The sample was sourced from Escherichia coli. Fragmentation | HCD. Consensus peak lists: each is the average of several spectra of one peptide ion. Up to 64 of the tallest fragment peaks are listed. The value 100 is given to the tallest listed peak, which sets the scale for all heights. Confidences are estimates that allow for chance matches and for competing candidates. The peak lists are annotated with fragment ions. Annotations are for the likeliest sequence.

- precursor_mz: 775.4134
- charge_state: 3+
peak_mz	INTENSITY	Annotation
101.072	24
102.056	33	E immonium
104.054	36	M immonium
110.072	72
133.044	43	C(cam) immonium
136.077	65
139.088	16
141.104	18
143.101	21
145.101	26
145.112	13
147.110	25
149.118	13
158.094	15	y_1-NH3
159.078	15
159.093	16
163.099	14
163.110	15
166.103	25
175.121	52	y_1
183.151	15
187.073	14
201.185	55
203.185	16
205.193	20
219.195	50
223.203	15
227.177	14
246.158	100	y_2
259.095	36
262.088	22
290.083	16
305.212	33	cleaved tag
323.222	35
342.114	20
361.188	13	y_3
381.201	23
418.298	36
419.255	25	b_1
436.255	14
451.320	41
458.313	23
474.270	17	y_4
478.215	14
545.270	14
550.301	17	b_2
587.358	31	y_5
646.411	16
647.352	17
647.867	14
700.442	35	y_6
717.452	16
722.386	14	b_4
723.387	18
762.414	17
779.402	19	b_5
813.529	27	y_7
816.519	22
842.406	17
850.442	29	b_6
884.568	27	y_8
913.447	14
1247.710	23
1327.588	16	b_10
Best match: [+304.2054]-NMATGASTC[+57.0215]ELAILLIDAR 0.99
Formula: C91[13C]7H170N27[15N]O32S2 | Share of listed intensity explained: 36% | Source protein: Sulfate adenylyltransferase subunit 1 (cysN, P23845) | Protein's organism: Escherichia coli